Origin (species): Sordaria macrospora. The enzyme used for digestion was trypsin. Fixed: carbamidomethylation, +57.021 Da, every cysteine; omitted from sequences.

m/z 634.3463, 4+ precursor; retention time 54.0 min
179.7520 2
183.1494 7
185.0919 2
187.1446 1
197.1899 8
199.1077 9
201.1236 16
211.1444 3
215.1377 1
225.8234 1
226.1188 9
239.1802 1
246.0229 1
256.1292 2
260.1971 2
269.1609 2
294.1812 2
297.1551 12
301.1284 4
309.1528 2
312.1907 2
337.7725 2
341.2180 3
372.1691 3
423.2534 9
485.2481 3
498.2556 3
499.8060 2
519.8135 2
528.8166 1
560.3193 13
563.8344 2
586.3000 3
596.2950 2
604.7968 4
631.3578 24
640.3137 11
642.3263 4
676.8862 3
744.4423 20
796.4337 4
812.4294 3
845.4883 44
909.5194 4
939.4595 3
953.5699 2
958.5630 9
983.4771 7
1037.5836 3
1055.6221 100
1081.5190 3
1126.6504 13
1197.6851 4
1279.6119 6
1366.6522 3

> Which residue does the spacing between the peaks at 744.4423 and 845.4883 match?
Observed 101.0460, residue mass 101.0477, matched to threonine (T).

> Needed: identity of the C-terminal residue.
K (lysine).

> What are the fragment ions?
PL-CO internal	183.1494
SP internal	185.0919
LT-CO internal	187.1446
PT internal	199.1077
b2	201.1236
PL internal	211.1444
LT internal	215.1377
PGA internal	226.1188
PTG internal	256.1292
y2	260.1971
PLT-H2O internal	294.1812
PGAA internal	297.1551
HY internal	301.1284
PLT internal	312.1907
AHY internal	372.1691
y3	423.2534
IAHY internal	485.2481
PTGLE internal	498.2556
y4	560.3193
y10²⁺	563.8344
y5	631.3578
y6	744.4423
y7	845.4883
y8	958.5630
y9	1055.6221
y10	1126.6504
y11	1197.6851

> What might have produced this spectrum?
#1 ISPTGLENKENPGAAPLTIAHYIK (99%)

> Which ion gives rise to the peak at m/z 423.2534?
m/z 423.2534 is identified as y3, representing the last 3 residues (YIK), charge 1+.

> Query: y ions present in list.
y2, y3, y4, y5, y6, y7, y8, y9, y10 and y11.

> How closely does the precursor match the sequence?
The m/z calculates to 634.3458, so the error is +0.8 ppm.